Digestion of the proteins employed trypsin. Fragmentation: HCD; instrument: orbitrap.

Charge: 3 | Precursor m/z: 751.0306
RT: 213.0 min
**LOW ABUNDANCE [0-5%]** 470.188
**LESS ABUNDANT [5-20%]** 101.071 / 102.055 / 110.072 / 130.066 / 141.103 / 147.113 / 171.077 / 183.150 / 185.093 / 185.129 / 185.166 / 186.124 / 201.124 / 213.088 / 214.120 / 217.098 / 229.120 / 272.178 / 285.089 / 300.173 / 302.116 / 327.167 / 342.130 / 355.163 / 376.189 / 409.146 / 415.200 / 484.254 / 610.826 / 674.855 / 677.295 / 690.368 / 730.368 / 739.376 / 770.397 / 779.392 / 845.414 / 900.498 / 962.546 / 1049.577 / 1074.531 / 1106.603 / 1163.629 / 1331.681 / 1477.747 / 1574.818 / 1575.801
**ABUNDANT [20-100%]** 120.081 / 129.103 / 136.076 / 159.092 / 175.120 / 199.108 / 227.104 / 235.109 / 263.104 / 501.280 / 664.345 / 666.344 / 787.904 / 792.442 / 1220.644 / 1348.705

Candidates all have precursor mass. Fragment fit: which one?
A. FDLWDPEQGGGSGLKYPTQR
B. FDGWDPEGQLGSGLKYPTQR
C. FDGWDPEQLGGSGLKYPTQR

The answer is A.

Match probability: 0.99
Marked peaks: 101.071 = immonium Q; 102.055 = immonium E; 120.081 = immonium F; 136.076 = immonium Y; 159.092 = immonium W; 175.120 = y1; 185.093 = internal DP-CO; 199.108 = internal PT; 201.124 = internal DL-CO; 213.088 = internal DP; 227.104 = internal PE; 229.120 = internal DL; 235.109 = a2; 263.104 = b2; 272.178 = internal LW-CO; 300.173 = internal LW; 302.116 = internal WD; 327.167 = internal PTQ; 342.130 = internal DPE; 355.163 = internal PEQ; 376.189 = b3; 415.200 = internal DLW; 470.188 = internal DPEQ; 484.254 = y4-NH3; 501.280 = y4; 610.826 = y12(2+); 664.345 = y5; 666.344 = y13-NH3(2+); 674.855 = y13(2+); 677.295 = b5; 730.368 = y14-H2O(2+); 739.376 = y14(2+); 779.392 = y15-NH3(2+); 787.904 = y15(2+); 792.442 = y6; 845.414 = y16(2+); 962.546 = y8; 1049.577 = y9; 1106.603 = y10; 1163.629 = y11; 1220.644 = y12; 1331.681 = y13-NH3; 1348.705 = y13; 1477.747 = y14